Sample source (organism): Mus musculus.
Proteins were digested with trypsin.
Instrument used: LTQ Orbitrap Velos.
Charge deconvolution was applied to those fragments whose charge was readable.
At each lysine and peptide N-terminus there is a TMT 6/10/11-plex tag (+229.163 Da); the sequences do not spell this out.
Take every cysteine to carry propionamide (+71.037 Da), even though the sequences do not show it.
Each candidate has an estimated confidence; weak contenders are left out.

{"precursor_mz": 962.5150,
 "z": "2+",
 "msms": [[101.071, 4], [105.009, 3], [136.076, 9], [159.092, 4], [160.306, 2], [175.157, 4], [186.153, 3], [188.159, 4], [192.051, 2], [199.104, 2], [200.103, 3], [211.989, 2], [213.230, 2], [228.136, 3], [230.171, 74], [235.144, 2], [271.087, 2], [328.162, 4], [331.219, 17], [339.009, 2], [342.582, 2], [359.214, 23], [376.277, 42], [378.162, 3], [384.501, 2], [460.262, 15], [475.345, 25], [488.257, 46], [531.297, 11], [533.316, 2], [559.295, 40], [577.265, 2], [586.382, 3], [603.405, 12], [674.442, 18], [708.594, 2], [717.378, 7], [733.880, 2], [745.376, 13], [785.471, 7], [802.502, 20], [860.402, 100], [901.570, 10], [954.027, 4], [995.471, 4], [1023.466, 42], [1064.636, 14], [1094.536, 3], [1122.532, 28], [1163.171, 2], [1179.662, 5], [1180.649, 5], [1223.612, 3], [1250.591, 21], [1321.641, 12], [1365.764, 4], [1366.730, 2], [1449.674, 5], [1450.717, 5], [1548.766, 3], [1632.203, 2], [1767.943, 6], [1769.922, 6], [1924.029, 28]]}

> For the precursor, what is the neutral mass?
Result 1923.015 Da; calc: (m/z − 1.00728) × 2.

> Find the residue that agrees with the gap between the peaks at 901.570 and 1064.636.
Here the gap is 163.066, a match for tyrosine (Y) with its residue mass of 163.063.

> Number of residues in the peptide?
Residues: 12.

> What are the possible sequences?
EEAWDYVQAQVK
Certainty: 0.99

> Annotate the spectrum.
y1 (376.277), y2 (475.345), y3 (603.405), y4 (674.442), y5 (802.502), y6 (901.570), y7 (1064.636), y8 (1179.662), b1 (359.214), b2 (488.257), b3 (559.295), b4 (745.376), b5 (860.402), b6 (1023.466), b7 (1122.532), b8 (1250.591), b9 (1321.641), b11 (1548.766), y3-NH3 (586.382), y5-NH3 (785.471), a1 (331.219), a2 (460.262), a3 (531.297), a4 (717.378), a6 (995.471), a7 (1094.536), prec (1924.029), internal QA (200.103), internal VQ (228.136), internal QAQ (328.162), immonium Q (101.071), immonium Y (136.076), immonium W (159.092), cleaved tag (230.171)

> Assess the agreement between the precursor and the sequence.
Against the calculated m/z of 962.5145, the error is +0.6 ppm.

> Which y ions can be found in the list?
y1, y2, y3, y4, y5, y6, y7 and y8.

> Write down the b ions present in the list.
b1, b2, b3, b4, b5, b6, b7, b8, b9 and b11.